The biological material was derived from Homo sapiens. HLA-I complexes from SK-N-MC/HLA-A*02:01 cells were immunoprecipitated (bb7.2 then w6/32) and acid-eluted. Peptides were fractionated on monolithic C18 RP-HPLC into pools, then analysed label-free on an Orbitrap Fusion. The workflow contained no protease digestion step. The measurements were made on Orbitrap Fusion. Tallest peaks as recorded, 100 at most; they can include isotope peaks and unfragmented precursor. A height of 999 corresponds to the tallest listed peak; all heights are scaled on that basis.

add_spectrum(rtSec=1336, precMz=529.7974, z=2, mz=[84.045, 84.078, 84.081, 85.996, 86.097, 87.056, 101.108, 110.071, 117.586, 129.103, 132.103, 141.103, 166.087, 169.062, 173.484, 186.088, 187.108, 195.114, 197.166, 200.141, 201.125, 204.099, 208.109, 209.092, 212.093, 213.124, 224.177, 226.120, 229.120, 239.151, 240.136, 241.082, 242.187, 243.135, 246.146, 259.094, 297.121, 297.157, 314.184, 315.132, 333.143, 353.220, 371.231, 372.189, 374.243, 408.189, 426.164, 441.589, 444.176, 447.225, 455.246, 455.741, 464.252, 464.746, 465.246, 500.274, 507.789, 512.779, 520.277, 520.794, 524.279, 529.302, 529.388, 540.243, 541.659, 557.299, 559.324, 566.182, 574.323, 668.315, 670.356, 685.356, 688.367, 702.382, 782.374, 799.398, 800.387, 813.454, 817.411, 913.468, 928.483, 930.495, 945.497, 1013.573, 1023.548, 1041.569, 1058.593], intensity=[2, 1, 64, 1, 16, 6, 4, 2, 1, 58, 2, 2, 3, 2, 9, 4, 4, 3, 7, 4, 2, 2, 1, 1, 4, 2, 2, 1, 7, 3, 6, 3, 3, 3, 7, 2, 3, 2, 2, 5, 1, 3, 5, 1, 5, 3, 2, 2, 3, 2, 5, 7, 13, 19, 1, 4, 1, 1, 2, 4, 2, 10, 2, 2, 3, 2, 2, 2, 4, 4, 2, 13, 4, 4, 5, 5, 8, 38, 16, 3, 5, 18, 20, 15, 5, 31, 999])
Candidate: KLEEGQKNI (prob. 90%)
Chemical formula: C45H79N13O16; Calculated monoisotopic mass: 1057.5768 Da; Precursor error: +3.3 ppm; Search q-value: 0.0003; Species: Homo sapiens; Residues whose order the peaks leave open: none
Marked peaks: 1058.593 (precursor) | 84.081 (imm. K-NH3) | 813.454 (b7) | 930.495 (y8) | 817.411 (y7) | 86.097 (imm. L/I) | 685.356 (b6) | 464.252 (b8 2+) | 529.302 (a5) | 800.387 (y7-NH3) | 246.146 (y2) | 229.120 (y2-NH3) | 455.741 (b8-NH3 2+) | 87.056 (imm. N) | 799.398 (y7-H2O) | 374.243 (y3) | 455.246 (b8-H2O 2+) | 371.231 (b3) | 520.794 (precursor-H2O 2+) | 101.108 (a1) | 500.274 (b4) | 688.367 (y6) | 242.187 (b2) | 913.468 (y8-NH3) | 353.220 (b3-H2O) | 132.103 (y1) | 224.177 (b2-H2O) | 84.045 (imm. E-H2O) | 670.356 (y6-H2O) | 559.324 (y5) | 557.299 (b5)